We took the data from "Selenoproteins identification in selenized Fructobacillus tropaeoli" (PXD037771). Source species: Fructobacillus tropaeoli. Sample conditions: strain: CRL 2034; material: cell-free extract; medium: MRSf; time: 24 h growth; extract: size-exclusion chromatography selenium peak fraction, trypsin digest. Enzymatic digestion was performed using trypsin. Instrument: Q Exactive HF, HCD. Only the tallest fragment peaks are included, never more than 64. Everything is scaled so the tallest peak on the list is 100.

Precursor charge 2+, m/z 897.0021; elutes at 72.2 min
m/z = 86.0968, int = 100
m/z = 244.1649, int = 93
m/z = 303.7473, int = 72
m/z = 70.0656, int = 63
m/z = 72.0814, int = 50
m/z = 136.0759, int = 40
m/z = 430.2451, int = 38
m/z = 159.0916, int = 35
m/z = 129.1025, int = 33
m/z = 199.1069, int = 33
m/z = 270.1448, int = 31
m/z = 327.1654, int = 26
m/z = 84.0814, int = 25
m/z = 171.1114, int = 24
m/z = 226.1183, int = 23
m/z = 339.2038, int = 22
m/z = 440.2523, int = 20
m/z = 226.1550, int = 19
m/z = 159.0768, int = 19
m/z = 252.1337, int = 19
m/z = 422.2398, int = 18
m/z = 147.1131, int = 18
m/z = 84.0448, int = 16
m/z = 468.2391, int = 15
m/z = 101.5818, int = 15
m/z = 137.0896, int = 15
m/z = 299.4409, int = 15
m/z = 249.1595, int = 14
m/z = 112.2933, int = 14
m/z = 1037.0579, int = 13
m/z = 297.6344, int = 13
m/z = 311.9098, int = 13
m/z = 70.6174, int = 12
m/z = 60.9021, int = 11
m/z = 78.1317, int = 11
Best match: TPAGLEILDSPGVLWPK - 90%
PTMs: none; Elemental formula: C84H133N19O24; Error: +7.0 ppm; Explained intensity: 71%; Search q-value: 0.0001; Precursor neutral mass: 1791.990 Da
Peaks accounted for:
ion	m/z
y1 +K	147.1131
y2 +P	244.1649
y3 +W	430.2451
b2 +TP	199.1069
b3 +A	270.1448
b4 +G	327.1654
b5 +L	440.2523
y1-H2O	129.1025
y2-H2O	226.1550
b3-H2O	252.1337
b5-H2O	422.2398
a2	171.1114
int. PAG	226.1183
int. PAGL	339.2038
immonium P	70.0656
immonium V	72.0814
immonium E-H2O	84.0448
immonium K-NH3	84.0814
immonium L/I	86.0968
immonium W	159.0916